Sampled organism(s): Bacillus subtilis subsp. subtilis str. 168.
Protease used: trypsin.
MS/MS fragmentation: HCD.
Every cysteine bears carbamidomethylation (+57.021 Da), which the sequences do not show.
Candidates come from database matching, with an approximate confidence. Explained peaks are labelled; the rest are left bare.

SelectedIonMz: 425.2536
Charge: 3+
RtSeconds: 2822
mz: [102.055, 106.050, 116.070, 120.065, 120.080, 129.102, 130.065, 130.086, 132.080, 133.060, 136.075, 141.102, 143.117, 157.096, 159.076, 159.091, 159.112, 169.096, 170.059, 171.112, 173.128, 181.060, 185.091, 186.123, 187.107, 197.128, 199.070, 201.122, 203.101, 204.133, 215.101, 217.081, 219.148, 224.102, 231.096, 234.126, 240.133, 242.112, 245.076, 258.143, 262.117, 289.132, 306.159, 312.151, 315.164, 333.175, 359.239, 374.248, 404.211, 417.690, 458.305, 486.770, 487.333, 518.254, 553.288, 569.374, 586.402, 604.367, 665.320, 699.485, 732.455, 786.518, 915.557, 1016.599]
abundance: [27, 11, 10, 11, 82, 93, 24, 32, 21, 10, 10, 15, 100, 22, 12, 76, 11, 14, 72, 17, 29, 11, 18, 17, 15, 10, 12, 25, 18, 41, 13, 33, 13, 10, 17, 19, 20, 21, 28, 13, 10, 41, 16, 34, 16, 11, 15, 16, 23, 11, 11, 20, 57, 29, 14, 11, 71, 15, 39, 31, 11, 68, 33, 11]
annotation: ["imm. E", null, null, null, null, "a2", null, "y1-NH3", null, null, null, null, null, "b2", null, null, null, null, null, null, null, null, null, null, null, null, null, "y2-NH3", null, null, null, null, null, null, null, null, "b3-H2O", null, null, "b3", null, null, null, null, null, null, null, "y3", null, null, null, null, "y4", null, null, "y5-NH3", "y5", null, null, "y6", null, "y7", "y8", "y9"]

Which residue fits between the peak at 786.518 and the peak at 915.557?
Taking the difference yields 129.039, in agreement with glutamate (E), residue mass 129.043.

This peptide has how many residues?
Peptide length = 12 residues.

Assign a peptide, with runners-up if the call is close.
{"VGTTESLVIRAK": "firm, 99%"}

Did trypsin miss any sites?
1, on the C-terminal side of R10.

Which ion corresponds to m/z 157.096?
For m/z 157.096, the assignment is b2: the first 2 residues (VG), charge 1+.

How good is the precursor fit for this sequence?
The m/z calculates to 425.2540, so the error is -0.9 ppm.

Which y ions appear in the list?
y3, y4, y5, y6, y7, y8 and y9.